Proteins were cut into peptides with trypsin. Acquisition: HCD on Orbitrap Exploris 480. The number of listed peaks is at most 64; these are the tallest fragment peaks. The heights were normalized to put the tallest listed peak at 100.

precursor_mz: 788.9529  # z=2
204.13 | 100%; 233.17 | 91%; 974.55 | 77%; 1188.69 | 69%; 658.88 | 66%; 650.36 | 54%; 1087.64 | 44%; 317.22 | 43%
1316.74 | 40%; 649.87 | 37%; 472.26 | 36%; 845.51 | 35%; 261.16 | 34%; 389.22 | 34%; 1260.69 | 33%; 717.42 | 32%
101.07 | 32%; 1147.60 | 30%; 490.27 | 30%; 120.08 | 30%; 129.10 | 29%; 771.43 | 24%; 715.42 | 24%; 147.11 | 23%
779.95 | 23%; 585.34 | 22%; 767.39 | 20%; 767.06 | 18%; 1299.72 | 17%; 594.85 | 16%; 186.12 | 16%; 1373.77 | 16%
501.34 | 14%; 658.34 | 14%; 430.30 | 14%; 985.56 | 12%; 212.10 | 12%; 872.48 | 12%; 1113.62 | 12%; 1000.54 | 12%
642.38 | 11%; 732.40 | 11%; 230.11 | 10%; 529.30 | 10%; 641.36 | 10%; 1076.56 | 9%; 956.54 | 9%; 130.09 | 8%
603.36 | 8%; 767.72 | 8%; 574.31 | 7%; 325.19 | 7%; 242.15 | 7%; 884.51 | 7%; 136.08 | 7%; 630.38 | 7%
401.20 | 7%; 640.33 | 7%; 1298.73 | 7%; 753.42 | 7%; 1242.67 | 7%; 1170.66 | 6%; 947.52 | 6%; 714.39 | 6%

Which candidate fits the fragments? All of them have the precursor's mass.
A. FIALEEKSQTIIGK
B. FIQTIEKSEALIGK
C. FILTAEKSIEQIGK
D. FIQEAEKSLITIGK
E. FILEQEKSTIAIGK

Option B. How many b and y ions does each candidate match? 12 for A, 26 for B, 9 for C, 12 for D and 11 for E.

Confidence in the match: 99%
Peak assignments:
- 204.13: y2
- 233.17: a2
- 974.55: y9
- 1188.69: y11
- 658.88: y12++
- 650.36: y12-NH3++
- 1087.64: y10
- 317.22: y3
- 1316.74: y12
- 649.87: y12-H2O++
- 472.26: b4-H2O
- 845.51: y8
- 261.16: b2
- 389.22: b3
- 1260.69: b11
- 717.42: y7
- 101.07: imm Q
- 1147.60: b10
- 490.27: b4
- 120.08: imm F
- 129.10: y1-H2O
- 715.42: y13++
- 147.11: y1
- 779.95: parent-H2O++
- 585.34: b5-H2O
- 1299.72: y12-NH3
- 594.85: y11++
- 186.12: y2-H2O
- 1373.77: b12
- 501.34: y5
- 430.30: y4
- 212.10: internal QT-H2O
- 732.40: b6
- 230.11: internal QT
- 1076.56: b9
- 956.54: y9-H2O
- 130.09: y1-NH3
- 603.36: b5
- 574.31: b10++
- 242.15: internal IQ
- 630.38: y6
- 401.20: internal SEAL
- 1298.73: y12-H2O
- 1242.67: b11-H2O
- 1170.66: y11-H2O
- 947.52: b8
- 714.39: b6-H2O